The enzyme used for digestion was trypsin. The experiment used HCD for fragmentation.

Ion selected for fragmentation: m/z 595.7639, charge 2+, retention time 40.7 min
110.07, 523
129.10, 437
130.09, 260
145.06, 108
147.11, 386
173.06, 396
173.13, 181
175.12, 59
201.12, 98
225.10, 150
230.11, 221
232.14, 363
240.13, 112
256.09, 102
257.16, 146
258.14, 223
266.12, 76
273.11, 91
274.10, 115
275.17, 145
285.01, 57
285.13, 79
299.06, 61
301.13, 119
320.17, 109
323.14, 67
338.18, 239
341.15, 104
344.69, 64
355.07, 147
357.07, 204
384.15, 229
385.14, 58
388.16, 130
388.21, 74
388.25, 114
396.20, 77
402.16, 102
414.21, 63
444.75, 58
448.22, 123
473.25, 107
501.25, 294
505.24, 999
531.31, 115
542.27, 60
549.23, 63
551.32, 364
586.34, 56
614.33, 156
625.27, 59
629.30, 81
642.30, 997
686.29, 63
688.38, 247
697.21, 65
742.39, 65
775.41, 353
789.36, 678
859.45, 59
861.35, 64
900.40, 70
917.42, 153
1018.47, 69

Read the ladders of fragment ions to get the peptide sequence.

Precursor record: m/z 595.7639 | charge 2+ | neutral mass 1189.513 Da.

The y series is read from the C-terminus and starts from water plus a proton (19.018):
y1 175.12: +156.10 = R
y2 232.14: +57.02 = G
y4 448.22: +216.08 = a gap consistent with D + T, or E + S
y5 505.24: +57.02 = G
y6 642.30: +137.06 = H
y7 789.36: +147.06 = F
y8 917.42: +128.06 = Q
y9 1018.47: +101.05 = T
MH+ minus the last y ion: 172.05 = a gap consistent with D + G

The b series goes from the N-terminus, and its starting value is a proton (1.007):
b ion 173.06: +172.05 = a gap consistent with D + G
b ion 274.10: +101.04 = T
b ion 402.16: +128.06 = Q
b ion 549.23: +147.07 = F
b ion 686.29: +137.06 = H

Together the steps give {172.05}TQFHG{216.08}GR, with each open stretch written as its mass.

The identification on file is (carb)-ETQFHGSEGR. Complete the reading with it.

172.05: (carb)-E, 172.048 by calculation
216.08: SE, 216.075 by calculation
The peptide's calculated mass is 1189.511 Da.

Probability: 0.99
Ion assignments:
- y(5), 505.24
- y(6), 642.30
- y(7), 789.36
- imm H, 110.07
- b(1), 173.06
- y(2), 232.14
- b(3)-H2O, 384.15
- TQ internal, 230.11
- y(8), 917.42
- y(4), 448.22
- b(2), 274.10
- a(1), 145.06
- b(2)-H2O, 256.09
- b(3), 402.16
- FH internal, 285.13
- y(8)-NH3, 900.40
- y(9), 1018.47
- b(5), 686.29
- b(4), 549.23
- y(1), 175.12
- y(6)-NH3, 625.27
- b(3)-NH3, 385.14